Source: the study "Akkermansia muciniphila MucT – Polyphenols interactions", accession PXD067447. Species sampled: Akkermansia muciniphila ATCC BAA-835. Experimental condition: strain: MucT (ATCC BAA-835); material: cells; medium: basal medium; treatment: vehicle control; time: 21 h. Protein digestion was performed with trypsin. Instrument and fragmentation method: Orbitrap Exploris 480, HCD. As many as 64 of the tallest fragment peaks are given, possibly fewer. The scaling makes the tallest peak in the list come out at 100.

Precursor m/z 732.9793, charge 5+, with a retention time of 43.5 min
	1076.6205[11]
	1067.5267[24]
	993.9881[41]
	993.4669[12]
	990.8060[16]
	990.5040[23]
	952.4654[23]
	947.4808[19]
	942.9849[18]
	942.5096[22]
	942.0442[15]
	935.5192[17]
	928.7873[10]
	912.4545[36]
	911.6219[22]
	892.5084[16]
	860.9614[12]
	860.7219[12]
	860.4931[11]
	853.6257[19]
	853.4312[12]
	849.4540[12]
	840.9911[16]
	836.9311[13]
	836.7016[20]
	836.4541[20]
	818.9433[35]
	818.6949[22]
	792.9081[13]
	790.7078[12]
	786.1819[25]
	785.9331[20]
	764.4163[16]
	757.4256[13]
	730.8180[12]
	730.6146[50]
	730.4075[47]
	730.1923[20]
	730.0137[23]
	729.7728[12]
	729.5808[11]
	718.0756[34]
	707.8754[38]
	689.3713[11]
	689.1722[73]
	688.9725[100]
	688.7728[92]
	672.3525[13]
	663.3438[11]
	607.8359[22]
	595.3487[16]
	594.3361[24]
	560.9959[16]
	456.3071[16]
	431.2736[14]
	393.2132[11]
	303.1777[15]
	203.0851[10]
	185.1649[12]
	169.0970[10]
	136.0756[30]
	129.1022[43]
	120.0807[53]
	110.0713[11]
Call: RLLPDADNYAIRADIADCFLAEHEAALVYKGAR
How sure: strong
PTMs: none; Share of listed intensity explained: 28%; Cleavages seen: 13 of 32; Protein: ADP-dependent (S)-NAD(P)H-hydrate dehydratase (nnrD, B2URH2); Organism: Akkermansia muciniphila; Residues the ladder does not order: R1-D5, A6-D14, A16-C18, H23-A25, L27-V28, G31-R33
Matched peaks: 303.1777 [y3], 431.2736 [y4], 594.3361 [y5], 607.8359 [y11(2+)], 672.3525 [y12(2+)], 707.8754 [y13(2+)], 764.4163 [y14(2+)], 595.3487 [b5], 792.9081 [b14(2+)], 849.4540 [b15(2+)], 993.9881 [b18(2+)], 1067.5267 [b19(2+)], 928.7873 [b25(3+)], 952.4654 [b26(3+)], 860.4931 [y8-NH3], 663.3438 [y12-H2O(2+)], 729.5808 [parent-NH3(5+)], 110.0713 [immonium H], 120.0807 [immonium F], 136.0756 [immonium Y]